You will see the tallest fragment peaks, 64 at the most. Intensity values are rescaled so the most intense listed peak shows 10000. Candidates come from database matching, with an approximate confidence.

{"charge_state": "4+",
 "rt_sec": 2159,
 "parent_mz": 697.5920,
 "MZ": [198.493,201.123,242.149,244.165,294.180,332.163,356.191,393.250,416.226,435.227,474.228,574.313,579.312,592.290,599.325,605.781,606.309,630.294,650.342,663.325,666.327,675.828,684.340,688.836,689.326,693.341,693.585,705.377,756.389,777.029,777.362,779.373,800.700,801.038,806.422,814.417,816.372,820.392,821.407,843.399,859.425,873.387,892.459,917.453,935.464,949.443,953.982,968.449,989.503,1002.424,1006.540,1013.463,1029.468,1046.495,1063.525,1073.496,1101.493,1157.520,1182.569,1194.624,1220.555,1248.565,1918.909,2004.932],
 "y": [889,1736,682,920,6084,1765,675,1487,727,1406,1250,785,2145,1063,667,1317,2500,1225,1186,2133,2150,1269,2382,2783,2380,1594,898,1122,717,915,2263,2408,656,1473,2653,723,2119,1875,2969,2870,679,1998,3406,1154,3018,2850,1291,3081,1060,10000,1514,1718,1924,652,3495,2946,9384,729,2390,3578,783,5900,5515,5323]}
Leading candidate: QRPQSSVDDFNYRPLDGTHDALQK
Conf.: probable
Close rivals: none in contention
Formula: C119H183N37O41
Theoretical neutral mass: 2786.3372 Da
Precursor error: +0.6 ppm
Share of listed intensity explained: 27%
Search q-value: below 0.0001
Protein: Uncharacterized protein (SMACR_07833, A0A8S8ZLC6)
Protein's organism: Sordaria macrospora
Precursor neutral mass: 2786.339 Da
Interpreted peaks: 574.31 is y5; 356.19 is y6 2+ +H; 435.23 is y8 2+ +GT; 1194.62 is y11 +PLD; 814.42 is y14 2+ +NYR; 592.29 is y15 3+ +F; 2004.93 is y17 +DD; 684.34 is b6; 1013.46 is b9 +VDD; 1918.91 is b16; 777.03 is b20 3+; 800.70 is b21 3+ +A; 666.33 is b6-H2O; 1248.57 is b22-NH3 2+; 693.34 is precursor-NH3 4+; 777.36 is b20 3+ iso1; 801.04 is b21 3+ iso1
Apparently also in the isolation window: RGEGETWGEVFK (2+, m/z 697.84): 294.18 is y2; 393.25 is y3; 579.31 is y5; 873.39 is b8; 1002.42 is b9; 1101.49 is b10

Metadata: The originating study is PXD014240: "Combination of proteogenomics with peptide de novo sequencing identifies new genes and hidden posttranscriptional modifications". Species of origin: Sordaria macrospora. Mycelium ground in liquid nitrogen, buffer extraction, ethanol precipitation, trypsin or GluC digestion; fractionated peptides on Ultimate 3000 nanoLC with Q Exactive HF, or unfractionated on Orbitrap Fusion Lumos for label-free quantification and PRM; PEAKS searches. Experimental condition: strain: R19027 (wild type); genotype: wild type; genome: PRJNA391581; material: mycelium; time: 7 days; medium: BMM liquid medium; method: trypsin digestion, pH 8. The proteins underwent trypsin digestion.